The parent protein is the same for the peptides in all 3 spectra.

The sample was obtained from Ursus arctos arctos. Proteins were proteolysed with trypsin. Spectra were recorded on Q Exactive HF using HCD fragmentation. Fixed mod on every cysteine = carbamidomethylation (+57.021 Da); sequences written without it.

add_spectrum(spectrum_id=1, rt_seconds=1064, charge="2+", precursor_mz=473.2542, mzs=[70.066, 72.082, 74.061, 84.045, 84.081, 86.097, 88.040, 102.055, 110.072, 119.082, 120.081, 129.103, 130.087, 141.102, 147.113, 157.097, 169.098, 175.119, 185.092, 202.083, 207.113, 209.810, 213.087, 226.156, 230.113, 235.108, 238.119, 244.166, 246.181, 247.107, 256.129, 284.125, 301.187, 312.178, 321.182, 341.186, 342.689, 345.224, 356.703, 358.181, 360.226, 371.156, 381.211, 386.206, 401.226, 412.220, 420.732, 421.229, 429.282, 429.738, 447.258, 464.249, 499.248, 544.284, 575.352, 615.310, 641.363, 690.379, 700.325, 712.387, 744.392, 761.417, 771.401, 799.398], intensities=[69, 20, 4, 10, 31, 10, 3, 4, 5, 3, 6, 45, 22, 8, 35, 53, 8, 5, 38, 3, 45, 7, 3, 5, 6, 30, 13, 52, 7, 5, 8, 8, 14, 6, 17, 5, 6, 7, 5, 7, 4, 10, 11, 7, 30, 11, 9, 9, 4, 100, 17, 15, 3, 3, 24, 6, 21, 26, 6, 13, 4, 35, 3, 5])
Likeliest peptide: SPADKSNVK, 0.99
Peaks accounted for: 429.738 = y8++; 70.066 = imm(P); 157.097 = a2; 129.103 = y1-H2O; 185.092 = b2; 761.417 = y7; 147.113 = y1; 84.081 = imm(K-NH3); 690.379 = y6; 575.352 = y5; 130.087 = y1-NH3; 72.082 = imm(V); 447.258 = y4; 464.249 = p-H2O++; 238.119 = b3-H2O; 412.220 = int PADK; 381.211 = y7++; 371.156 = b4; 420.732 = y8-H2O++; 421.229 = y8-NH3++; 141.102 = int PA-CO; 256.129 = b3; 284.125 = int PAD; 169.098 = int PA; 246.181 = y2; 700.325 = b7; 799.398 = b8; 360.226 = y3; 744.392 = y7-NH3; 771.401 = a8; 88.040 = imm(D); 202.083 = int SN; 499.248 = b5

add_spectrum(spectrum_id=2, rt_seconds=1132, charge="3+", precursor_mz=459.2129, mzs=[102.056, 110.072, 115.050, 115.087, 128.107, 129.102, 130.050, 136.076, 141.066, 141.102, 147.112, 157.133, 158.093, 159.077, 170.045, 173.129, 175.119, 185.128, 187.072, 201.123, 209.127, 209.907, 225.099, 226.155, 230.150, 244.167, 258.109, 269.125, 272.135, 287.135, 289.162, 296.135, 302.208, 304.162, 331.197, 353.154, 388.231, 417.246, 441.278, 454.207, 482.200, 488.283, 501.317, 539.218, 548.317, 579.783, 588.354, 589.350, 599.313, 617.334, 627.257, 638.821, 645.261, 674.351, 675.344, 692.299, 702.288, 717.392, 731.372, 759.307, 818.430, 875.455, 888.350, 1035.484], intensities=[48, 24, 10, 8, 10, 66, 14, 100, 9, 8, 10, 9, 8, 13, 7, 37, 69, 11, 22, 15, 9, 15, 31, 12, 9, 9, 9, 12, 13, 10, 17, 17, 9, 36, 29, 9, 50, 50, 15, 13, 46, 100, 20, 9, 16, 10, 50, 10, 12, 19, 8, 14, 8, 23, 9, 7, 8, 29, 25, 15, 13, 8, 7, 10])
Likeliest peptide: SHAGEYGGEALER, 0.99
Peaks accounted for: 136.076 = imm(Y); 488.283 = y4; 175.119 = y1; 417.246 = y3; 102.056 = imm(E); 482.200 = b5; 304.162 = y2; 225.099 = b2; 731.372 = y7; 110.072 = imm(H); 674.351 = y6; 187.072 = int GE; 617.334 = y5; 296.135 = b3; 759.307 = b8; 159.077 = int GE-CO; 454.207 = a5; 599.313 = y5-H2O; 185.128 = int AL; 287.135 = y2-NH3; 115.050 = int GG; 157.133 = int AL-CO; 209.127 = y3++; 258.109 = int AGE; 353.154 = b4; 645.261 = b6; 627.257 = b6-H2O; 158.093 = y1-NH3; 702.288 = b7; 888.350 = b9

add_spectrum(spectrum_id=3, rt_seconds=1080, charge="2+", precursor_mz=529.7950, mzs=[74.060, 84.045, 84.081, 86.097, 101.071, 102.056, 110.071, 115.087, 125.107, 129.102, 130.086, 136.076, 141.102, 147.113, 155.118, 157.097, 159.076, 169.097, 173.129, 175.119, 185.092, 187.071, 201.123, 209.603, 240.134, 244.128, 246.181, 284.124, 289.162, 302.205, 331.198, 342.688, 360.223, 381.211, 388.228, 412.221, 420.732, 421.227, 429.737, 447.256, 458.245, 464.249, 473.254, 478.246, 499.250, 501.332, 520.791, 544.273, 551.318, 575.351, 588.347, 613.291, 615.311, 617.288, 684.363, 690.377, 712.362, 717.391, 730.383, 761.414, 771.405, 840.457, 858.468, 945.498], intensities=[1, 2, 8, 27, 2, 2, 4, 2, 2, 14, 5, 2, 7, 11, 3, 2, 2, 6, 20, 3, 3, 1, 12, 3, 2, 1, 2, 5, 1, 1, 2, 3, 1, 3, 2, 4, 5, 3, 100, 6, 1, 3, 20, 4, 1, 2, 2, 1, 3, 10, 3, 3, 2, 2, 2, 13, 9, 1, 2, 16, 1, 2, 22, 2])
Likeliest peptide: LSPADKSNVK, 0.99
Peaks accounted for: 429.737 = y8++; 86.097 = imm(L/I); 858.468 = y8; 173.129 = a2; 473.254 = y9++; 761.414 = y7; 129.102 = y1-H2O; 690.377 = y6; 201.123 = b2; 147.113 = y1; 575.351 = y5; 84.081 = imm(K-NH3); 141.102 = int PA-CO; 447.256 = y4; 169.097 = int PA; 130.086 = y1-NH3; 284.124 = int PAD; 420.732 = y8-H2O++; 412.221 = int PADK; 381.211 = y7++; 421.227 = y8-NH3++; 464.249 = y9-H2O++; 613.291 = int PADKSN; 185.092 = int SP; 945.498 = y9; 520.791 = p-H2O++; 246.181 = y2; 157.097 = int SP-CO; 159.076 = int AD-CO; 840.457 = y8-H2O; 187.071 = int AD; 360.223 = y3; 244.128 = int DK; 499.250 = int PADKS

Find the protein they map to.
Hemoglobin subunit alpha (HBA, P68235, Ursus maritimus).

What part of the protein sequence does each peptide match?
LSPADKSNVK (3-12), SPADKSNVK (4-12), SHAGEYGGEALER (20-32).

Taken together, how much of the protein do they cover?
23 out of 142 residues (16%).